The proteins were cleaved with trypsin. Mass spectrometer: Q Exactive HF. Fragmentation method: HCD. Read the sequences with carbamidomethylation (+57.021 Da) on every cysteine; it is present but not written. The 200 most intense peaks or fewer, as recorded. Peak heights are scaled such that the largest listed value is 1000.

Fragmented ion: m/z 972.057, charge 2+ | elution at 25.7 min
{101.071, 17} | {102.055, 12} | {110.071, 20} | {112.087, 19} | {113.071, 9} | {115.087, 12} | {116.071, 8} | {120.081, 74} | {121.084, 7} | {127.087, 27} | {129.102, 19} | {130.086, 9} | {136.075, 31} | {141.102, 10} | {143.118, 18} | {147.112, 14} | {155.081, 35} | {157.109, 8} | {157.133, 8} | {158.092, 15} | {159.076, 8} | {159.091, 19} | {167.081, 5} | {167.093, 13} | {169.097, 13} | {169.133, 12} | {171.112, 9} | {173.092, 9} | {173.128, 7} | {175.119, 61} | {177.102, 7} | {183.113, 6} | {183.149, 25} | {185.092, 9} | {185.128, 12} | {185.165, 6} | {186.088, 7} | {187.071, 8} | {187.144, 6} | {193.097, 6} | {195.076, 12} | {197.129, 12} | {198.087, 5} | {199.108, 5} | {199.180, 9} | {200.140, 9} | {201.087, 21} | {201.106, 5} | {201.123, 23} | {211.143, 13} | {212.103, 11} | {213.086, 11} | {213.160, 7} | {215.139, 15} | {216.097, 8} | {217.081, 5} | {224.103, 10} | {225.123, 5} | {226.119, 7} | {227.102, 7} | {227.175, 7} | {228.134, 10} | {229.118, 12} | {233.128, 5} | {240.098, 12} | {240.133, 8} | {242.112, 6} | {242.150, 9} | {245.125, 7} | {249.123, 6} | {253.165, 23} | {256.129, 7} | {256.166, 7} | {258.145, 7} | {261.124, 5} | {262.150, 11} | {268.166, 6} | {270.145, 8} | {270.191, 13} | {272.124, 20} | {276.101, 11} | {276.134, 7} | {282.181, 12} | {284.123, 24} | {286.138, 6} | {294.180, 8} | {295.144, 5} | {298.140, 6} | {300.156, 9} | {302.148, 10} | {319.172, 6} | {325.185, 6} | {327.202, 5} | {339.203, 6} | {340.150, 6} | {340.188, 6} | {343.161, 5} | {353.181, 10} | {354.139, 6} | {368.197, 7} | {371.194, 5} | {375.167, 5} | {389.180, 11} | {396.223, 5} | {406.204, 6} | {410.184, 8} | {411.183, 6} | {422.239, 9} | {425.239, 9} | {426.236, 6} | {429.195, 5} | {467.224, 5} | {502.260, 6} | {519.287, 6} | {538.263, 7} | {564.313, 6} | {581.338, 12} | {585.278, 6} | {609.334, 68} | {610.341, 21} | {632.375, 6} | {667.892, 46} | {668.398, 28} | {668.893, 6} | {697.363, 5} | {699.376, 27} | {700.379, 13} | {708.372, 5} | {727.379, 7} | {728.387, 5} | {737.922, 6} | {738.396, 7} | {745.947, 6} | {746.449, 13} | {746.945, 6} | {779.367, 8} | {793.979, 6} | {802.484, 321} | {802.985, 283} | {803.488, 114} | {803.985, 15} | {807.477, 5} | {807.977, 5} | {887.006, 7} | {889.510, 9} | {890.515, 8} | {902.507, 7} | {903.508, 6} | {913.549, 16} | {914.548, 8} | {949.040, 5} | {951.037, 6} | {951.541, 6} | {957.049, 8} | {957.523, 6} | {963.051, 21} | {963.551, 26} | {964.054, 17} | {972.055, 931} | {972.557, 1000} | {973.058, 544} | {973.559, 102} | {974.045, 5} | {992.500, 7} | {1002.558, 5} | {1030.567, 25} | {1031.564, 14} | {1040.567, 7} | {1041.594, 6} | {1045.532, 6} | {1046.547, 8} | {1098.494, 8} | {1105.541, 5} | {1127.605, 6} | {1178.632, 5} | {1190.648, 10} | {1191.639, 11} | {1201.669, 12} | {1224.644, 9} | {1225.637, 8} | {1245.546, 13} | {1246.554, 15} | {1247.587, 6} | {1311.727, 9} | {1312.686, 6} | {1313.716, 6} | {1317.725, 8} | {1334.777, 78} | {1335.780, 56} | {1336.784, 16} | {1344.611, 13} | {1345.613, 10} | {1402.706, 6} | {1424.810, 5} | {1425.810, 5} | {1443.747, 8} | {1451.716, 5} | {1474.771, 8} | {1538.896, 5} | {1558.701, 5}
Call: [Gln->pyro-Glu]-QLDIRPPVQPLALLSGSR
ID confidence: high
Calculated mass: 1942.1000 Da | Explained intensity: 74% | Measured neutral mass: 1942.099 Da | Order not fixed by the main ion series: Q1-L2, P6-V8, L11-A12
What each peak is:
- imm. Q, 101.071
- imm. R-NH3, 112.087
- y1-H2O+, 157.109
- y1-NH3+, 158.092
- y1+, 175.119
- a2+, 197.129
- b2+, 225.123
- int(LSG-H2O), 240.133
- y2-NH3+, 245.125
- int(LSG), 258.145
- y2+, 262.150
- int(PLA), 282.181
- int(PPV), 294.180
- y3-NH3+, 302.148
- y3+, 319.172
- int(PVQ), 325.185
- int(QPL), 339.203
- b3+, 340.150
- y4-NH3+, 389.180
- y4+, 406.204
- int(PPVQ), 422.239
- y5-NH3+, 502.260
- y5+, 519.287
- b10++, 564.313
- a5+, 581.338
- b5+, 609.334
- b5+ 13C, 610.341
- y6+, 632.375
- y13++, 667.892
- y13++ 13C, 668.398
- y13++ 13C2, 668.893
- y14++, 745.947
- y15++, 802.484
- y15++ 13C, 802.985
- y15++ 13C2, 803.488
- y15++ 13C3, 803.985
- b8+, 902.507
- b8+ 13C, 903.508
- y9+, 913.549
- y9+ 13C, 914.548
- precursor-H2O++, 963.051
- precursor-H2O++ 13C, 963.551
- precursor-H2O++ 13C2, 964.054
- precursor++, 972.055
- precursor++ 13C, 972.557
- precursor++ 13C2, 973.058
- precursor++ 13C3, 973.559
- b9+, 1030.567
- b9+ 13C, 1031.564
- y10+, 1041.594
- y13+, 1334.777
- y13+ 13C, 1335.780
- y13+ 13C2, 1336.784